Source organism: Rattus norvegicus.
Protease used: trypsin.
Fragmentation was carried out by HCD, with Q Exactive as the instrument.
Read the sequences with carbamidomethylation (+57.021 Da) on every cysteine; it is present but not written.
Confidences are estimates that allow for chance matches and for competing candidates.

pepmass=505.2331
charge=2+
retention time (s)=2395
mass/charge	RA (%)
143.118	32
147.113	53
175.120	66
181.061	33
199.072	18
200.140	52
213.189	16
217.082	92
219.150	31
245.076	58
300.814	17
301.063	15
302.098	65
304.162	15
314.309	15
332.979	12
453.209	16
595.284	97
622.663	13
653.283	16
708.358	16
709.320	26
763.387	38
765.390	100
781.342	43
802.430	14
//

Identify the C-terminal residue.
Arginine (R).

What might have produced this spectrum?
DEGIYQER
P(correct): 0.99

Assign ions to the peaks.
{"175.120": "y1", "304.162": "y2", "595.284": "y4", "765.390": "y6", "245.076": "b2", "302.098": "b3", "217.082": "a2"}

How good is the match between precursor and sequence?
The deviation from the calculated m/z of 505.2329 is +0.4 ppm.

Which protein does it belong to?
ADP-ribose glycohydrolase MACROD1 (Macrod1, Q8K4G6), residues 243 to 250; it is shared, with other genes numbering 1.

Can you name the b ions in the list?
b2 and b3.